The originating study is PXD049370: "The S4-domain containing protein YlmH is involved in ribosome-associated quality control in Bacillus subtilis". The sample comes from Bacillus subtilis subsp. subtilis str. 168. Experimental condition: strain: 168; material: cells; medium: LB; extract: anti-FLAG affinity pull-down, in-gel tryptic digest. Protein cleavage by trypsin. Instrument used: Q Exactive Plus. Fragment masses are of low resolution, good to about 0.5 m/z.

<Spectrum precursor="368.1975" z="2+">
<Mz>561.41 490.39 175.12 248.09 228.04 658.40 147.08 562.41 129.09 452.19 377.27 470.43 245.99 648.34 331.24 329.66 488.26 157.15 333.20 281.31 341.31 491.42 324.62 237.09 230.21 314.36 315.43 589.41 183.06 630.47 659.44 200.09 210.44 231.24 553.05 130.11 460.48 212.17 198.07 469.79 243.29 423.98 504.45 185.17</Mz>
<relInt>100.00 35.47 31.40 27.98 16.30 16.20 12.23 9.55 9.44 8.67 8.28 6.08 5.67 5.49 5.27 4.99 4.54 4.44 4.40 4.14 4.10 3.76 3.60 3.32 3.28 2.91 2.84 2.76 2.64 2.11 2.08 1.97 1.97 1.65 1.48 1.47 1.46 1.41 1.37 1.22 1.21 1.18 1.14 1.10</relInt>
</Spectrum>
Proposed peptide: SSAIETK
Conf.: 0.99
Modified residues: none; Molecular formula: C30H54N8O13; Explained intensity: 78%; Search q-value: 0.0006; Organism: Bacillus subtilis; Measured neutral mass: 734.380 Da; Stretches of unproven order: none
Peak labels:
561.41 → y5
490.39 → y4
175.12 → b2
248.09 → y2
228.04 → b3-H2O
147.08 → y1 or a2
562.41 → y5 iso1
129.09 → y1-H2O
377.27 → y3
648.34 → y6
331.24 → a4
488.26 → b5
157.15 → b2-H2O
281.31 → y5(2+)
341.31 → b4-H2O
491.42 → y4 iso1
230.21 → y2-H2O
589.41 → b6
630.47 → y6-H2O